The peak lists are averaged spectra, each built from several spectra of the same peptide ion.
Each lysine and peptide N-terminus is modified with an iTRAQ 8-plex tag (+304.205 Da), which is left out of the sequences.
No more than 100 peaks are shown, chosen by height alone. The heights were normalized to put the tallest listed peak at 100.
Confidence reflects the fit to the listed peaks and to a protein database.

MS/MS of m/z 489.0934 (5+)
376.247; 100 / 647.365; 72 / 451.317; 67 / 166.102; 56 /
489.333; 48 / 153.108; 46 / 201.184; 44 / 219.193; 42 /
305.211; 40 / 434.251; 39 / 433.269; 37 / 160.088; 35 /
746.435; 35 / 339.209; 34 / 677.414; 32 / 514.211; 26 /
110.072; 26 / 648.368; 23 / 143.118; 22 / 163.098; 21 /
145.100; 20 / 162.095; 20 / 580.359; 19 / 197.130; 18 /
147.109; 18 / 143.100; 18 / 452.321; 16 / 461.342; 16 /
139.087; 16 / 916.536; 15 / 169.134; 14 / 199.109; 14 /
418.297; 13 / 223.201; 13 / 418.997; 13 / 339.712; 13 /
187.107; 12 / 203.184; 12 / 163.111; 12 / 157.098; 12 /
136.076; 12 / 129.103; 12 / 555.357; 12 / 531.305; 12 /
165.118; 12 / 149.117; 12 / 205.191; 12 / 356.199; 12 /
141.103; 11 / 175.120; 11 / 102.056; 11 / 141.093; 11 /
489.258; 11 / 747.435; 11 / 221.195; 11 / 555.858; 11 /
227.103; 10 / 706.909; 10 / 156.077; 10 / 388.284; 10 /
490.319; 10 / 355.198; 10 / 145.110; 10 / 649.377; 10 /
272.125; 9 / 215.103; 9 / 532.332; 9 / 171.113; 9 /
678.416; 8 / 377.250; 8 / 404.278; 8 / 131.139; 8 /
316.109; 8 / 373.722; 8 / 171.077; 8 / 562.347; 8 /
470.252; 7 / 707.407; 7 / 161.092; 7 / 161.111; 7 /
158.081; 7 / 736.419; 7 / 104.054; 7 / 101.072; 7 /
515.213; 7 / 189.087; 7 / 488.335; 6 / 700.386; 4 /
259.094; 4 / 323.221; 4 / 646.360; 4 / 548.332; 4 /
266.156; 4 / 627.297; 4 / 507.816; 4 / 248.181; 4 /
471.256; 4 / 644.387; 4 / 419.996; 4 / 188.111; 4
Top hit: AGVDVLGISTDKPEK
Assignment confidence: very high
Competing matches: none
Mods: only the fixed ones
Explained intensity: 38%
Cleavages seen: 11 of 14
Protein's organism: Escherichia coli
Labelled peaks:
451.317 y1
580.359 y2
677.414 y3
339.209 y3(2+)
555.357 y4(2+)
706.909 y7(2+)
376.247 b1
433.269 b2
532.332 b3
647.365 b4
746.435 b5
916.536 b7
562.347 y2-H2O
272.125 internal-GVD
649.377 internal-TDK
736.419 internal-STDK
102.056 Imm-E
305.211 whole tag
339.712 y3(2+) M+1
377.250 b1 M+1
452.321 y1 M+1
555.858 y4(2+) M+1
648.368 b4 M+1
678.416 y3 M+1
707.407 y7(2+) M+1
747.435 b5 M+1

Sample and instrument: The sample was taken from Escherichia coli. The peptide ions were fragmented by HCD.